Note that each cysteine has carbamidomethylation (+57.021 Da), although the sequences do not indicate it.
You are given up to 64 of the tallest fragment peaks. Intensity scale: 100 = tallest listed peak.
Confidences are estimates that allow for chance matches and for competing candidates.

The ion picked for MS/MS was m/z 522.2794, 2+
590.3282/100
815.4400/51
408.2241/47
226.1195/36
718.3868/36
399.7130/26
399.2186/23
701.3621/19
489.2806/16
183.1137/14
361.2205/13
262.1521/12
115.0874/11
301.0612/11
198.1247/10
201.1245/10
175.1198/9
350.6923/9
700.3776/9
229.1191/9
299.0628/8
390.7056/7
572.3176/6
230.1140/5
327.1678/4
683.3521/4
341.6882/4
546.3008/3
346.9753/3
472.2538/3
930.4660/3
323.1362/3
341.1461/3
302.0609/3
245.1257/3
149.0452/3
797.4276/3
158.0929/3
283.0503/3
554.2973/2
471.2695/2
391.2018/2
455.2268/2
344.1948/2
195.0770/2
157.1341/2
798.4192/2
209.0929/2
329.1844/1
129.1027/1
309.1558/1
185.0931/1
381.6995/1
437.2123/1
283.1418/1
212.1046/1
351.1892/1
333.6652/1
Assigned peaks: 158.0929 -> y1-NH3; 175.1198 -> y1; 198.1247 -> PQ-CO internal; 201.1245 -> a2; 212.1046 -> QT-H2O internal; 226.1195 -> PQ internal; 229.1191 -> b2; 230.1140 -> QT internal; 245.1257 -> y2-NH3; 262.1521 -> y2; 309.1558 -> PQT-H2O internal; 327.1678 -> PQT internal; 329.1844 -> TQV internal; 341.1461 -> DPQ internal; 344.1948 -> y3-NH3; 350.6923 -> y6-H2O++; 361.2205 -> y3; 399.2186 -> y7-H2O++; 399.7130 -> y7-NH3++; 408.2241 -> y7++; 455.2268 -> PQTQ internal; 471.2695 -> y4-H2O; 472.2538 -> y4-NH3; 489.2806 -> y4; 554.2973 -> PQTQV internal; 572.3176 -> y5-H2O; 590.3282 -> y5; 700.3776 -> y6-H2O; 701.3621 -> y6-NH3; 718.3868 -> y6; 797.4276 -> y7-H2O; 798.4192 -> y7-NH3; 815.4400 -> y7; 930.4660 -> y8
Putative peptide: IDPQTQVSR
Reliability: high
Not ruled out: nothing close
Chemical formula: C43H74N14O16
Monoisotopic mass: 1042.5407 Da
Precursor mass error: +3.4 ppm
Share of listed intensity explained: 84%
Bond coverage: 8 of 8
Precursor neutral mass: 1042.544 Da
Residues whose order the peaks leave open: none

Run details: The sample comes from Homo sapiens. Fragment ions were generated by HCD.